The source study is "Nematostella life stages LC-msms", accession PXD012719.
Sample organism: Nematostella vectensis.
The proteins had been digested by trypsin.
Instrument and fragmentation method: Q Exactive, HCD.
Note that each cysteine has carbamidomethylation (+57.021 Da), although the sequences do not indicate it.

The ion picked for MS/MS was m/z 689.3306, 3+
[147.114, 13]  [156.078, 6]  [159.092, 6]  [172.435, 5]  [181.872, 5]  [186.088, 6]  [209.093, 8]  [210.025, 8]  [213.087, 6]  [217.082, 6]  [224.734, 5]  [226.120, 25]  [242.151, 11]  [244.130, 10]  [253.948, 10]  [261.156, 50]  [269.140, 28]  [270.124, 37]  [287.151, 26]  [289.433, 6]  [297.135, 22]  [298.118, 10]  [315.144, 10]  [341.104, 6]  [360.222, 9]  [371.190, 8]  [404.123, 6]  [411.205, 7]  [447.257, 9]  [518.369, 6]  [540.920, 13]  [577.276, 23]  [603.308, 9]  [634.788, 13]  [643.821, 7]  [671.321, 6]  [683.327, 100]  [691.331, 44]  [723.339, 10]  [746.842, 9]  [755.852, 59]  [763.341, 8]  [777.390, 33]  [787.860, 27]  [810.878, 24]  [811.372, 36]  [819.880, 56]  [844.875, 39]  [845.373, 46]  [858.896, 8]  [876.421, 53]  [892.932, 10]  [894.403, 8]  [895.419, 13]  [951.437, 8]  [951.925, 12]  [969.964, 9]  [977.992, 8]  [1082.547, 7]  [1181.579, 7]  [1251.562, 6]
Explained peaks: 147.11 -> y1 +K; 261.16 -> y2 +N; 360.22 -> y3 +V; 603.31 -> y5 +EN; 763.34 -> y6 +C; 577.28 -> y9++ +RYA; 634.79 -> y10++ +D; 691.33 -> y11++ +I; 755.85 -> y12++ +E; 819.88 -> y13++ +Q; 876.42 -> y14++ +L; 315.14 -> b2 +QW; 244.13 -> y2-NH3; 746.84 -> y12-H2O++; 810.88 -> y13-H2O++; 811.37 -> y13-NH3++; 297.14 -> b2-H2O; 298.12 -> b2-NH3; 411.21 -> b3-NH3; 723.34 -> b11-H2O++; 787.86 -> b12-H2O++; 844.88 -> b13-H2O++; 845.37 -> b13-NH3++; 894.40 -> b14-H2O++; 951.44 -> b15-H2O++; 951.93 -> b15-NH3++; 287.15 -> a2; 683.33 -> precursor-H2O+++; 242.15 -> int LQ; 371.19 -> int LQE; 404.12 -> int CEN; 159.09 -> immonium W
Rank 1: QWLQEIDRYACENVNK
ID confidence: firm, 99%
Chemical formula: C89H136N26O29S; Calculated mass: 2064.9687 Da; Error: +0.6 ppm; Share of listed intensity explained: 71%; Cleavages seen: 11 of 15; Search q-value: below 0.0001; Protein: Ras-related protein Rab-1A (NEMVEDRAFT_v1g167582, A7S806); Organism: Nematostella vectensis; Stretches of unproven order: Q1-W2, R8-A10, E12-N13